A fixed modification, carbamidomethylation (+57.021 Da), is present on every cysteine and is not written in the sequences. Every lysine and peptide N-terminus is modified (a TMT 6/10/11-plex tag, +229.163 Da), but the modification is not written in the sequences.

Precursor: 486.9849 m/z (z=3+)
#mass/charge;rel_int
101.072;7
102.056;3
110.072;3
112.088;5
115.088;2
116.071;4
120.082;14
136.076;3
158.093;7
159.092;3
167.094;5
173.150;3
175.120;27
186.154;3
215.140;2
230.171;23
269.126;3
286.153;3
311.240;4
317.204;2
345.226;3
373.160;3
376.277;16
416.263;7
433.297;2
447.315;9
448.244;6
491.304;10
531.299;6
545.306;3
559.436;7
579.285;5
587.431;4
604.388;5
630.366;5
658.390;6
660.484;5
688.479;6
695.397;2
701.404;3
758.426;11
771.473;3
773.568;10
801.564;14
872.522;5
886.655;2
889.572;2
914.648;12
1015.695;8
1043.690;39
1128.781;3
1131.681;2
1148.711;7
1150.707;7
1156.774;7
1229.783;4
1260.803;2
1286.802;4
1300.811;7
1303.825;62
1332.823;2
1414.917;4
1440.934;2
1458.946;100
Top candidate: KTILELQR (prob. 0.99)
Formula: C60[13C]8H121N15[15N]2O17 | Bonds covered: 7 of 7 | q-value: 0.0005 | Source protein: Beta sliding clamp (dnaN, Q0KFR7) | Residues: 203-210 | Taxon: Cupriavidus necator | Order not shown by the fragments: none
Peak labels: 101.072 immonium Q, 102.056 immonium E, 112.088 immonium R-17, 158.093 y1-17, 175.120 y1, 230.171 cleaved tag, 286.153 y2-17, 416.263 y3, 545.306 y4, 559.436 a1, 587.431 b1, 658.390 y5, 660.484 a2, 688.479 b2, 771.473 y6, 773.568 a3, 801.564 b3, 872.522 y7, 886.655 a4, 914.648 b4, 1015.695 a5, 1043.690 b5, 1128.781 a6, 1156.774 b6, 1458.946 prec

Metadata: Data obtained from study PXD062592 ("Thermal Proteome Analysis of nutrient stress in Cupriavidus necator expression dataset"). The sample under study is from Cupriavidus necator H16. Conditions of this sample: strain: H16; material: cells. Protease for the digest: trypsin. Spectra from Q Exactive. The peak lists were processed by MaxQuant, which moves fragments of known charge to their 1+ m/z.